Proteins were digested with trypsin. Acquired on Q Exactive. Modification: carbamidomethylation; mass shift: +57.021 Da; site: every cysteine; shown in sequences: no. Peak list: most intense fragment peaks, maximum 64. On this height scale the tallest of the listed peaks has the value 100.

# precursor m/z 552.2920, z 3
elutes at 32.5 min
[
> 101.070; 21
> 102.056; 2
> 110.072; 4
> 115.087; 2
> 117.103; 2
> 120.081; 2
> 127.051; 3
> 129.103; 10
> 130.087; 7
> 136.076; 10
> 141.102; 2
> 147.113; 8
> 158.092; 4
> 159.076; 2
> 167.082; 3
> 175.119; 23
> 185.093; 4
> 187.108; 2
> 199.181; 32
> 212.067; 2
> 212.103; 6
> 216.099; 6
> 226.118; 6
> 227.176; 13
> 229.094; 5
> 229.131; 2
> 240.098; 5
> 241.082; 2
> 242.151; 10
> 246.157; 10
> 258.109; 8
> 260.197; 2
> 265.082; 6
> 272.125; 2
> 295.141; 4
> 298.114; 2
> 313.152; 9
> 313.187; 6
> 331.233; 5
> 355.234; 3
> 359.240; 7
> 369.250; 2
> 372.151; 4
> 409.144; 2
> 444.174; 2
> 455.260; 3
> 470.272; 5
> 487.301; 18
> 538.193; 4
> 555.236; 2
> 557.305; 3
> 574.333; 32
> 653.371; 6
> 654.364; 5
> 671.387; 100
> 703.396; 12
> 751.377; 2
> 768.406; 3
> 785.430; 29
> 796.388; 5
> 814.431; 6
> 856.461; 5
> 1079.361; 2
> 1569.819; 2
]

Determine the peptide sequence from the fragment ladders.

With m/z 552.2920 and charge 3+, the precursor has a neutral mass of 1653.854 Da.

y series, C-terminal end first, starting from the mass of water plus a proton (19.018):
y1 175.119: +156.101 = R
y2 246.157: +71.038 = A
y3 359.240: +113.083 = L/I
y4 487.301: +128.061 = Q
y5 574.333: +87.032 = S
y6 671.387: +97.054 = P
y7 785.430: +114.043 = N
y8 856.461: +71.031 = A
Final y -> MH+: 798.40 = residues left unassigned

The b series goes from the N-terminus, and its starting value is a proton (1.007):
b2 227.176: +226.169 = a gap consistent with L/I + L/I
b3 355.234: +128.058 = Q

Between the cleavages of b 355.234 and y 856.461, by the precursor mass: 444.17 = residues left unassigned

Result: (226.169 Da)Q(444.17 Da)ANPSQLAR, incomplete where a mass is shown. Any L could be I.

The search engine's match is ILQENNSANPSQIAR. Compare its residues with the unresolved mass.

- IL: calculated 226.168, observed 226.169
- ENNS: calculated 444.160, observed 444.17
Peptide mass: 1653.843 Da (calculated).

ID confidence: 99%
Annotation: 175.119 -> y1, 246.157 -> y2, 359.240 -> y3, 487.301 -> y4, 574.333 -> y5, 671.387 -> y6, 785.430 -> y7, 856.461 -> y8, 227.176 -> b2, 355.234 -> b3, 158.092 -> y1-NH3, 229.131 -> y2-NH3, 470.272 -> y4-NH3, 557.305 -> y5-NH3, 653.371 -> y6-H2O, 654.364 -> y6-NH3, 768.406 -> y7-NH3, 199.181 -> a2, 159.076 -> internal SA, 167.082 -> internal PS-H2O, 185.093 -> internal PS, 212.103 -> internal NP, 216.099 -> internal SQ, 229.094 -> internal NN, 240.098 -> internal QE-H2O, 242.151 -> internal LQ, 258.109 -> internal QE, 295.141 -> internal PSQ-H2O, 313.152 -> internal PSQ, 313.187 -> internal QIA, 372.151 -> internal QEN, 101.070 -> immonium Q, 102.056 -> immonium E